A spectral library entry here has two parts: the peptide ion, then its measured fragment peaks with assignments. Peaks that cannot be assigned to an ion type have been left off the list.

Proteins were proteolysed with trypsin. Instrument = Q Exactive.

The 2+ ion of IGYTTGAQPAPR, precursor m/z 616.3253
mz 136.075, height 100, label Y immonium
mz 171.113, height 15, label b2
mz 255.144, height 20, label y2-NH3
mz 272.173, height 17, label y2
mz 440.261, height 45, label y4
mz 639.361, height 18, label y6
mz 696.377, height 40, label y7
mz 797.422, height 30, label y8
mz 898.471, height 30, label y9
How sure: very high